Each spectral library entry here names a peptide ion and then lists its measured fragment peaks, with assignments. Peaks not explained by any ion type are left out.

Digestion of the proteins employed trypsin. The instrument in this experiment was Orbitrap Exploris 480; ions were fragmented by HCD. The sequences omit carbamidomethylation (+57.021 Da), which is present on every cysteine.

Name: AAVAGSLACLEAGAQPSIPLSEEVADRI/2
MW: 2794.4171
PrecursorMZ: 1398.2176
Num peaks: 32
288.202 109 y2
403.228 46 y3
474.269 95 y4
552.314 79 b7-18
570.320 74 b7
573.338 47 y5
623.350 56 b8-18
641.363 102 b8
702.373 60 y6
801.390 119 b9
896.462 39 b10-18
914.468 110 b10
918.450 87 y8
1025.503 38 b11-18
1043.516 171 b11
1114.552 123 b12
1128.589 983 y10
1171.577 81 b13
1224.595 45 b14-18
1241.672 64 y11
1242.619 161 b14
1328.705 41 y12
1352.665 42 b15-18
1370.672 182 b15
1425.759 999 y13
1536.784 80 y14-17
1553.813 171 y14
1624.857 90 y15
1681.884 246 y16
1752.919 178 y17
1881.958 106 y18
1995.035 44 y19
Match confidence: 99%

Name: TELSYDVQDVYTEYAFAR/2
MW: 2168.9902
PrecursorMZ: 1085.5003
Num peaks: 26
173.128 147 internal LS-28
175.119 184 y1
201.123 240 internal LS
203.102 168 a2
231.097 746 b2
246.157 148 y2
344.180 275 b3
366.127 145 internal SYD
393.225 155 y3
413.202 254 b4-18
431.213 162 b4
464.261 182 y4
479.213 150 internal LSYD
627.326 261 y5
709.300 205 b6
756.365 173 y6
857.413 381 y7
1020.478 840 y8
1119.547 384 y9
1234.572 616 y10
1345.599 135 y11-17
1362.631 999 y11
1461.699 409 y12
1576.727 608 y13
1739.801 290 y14
1826.822 276 y15
Match confidence: 99%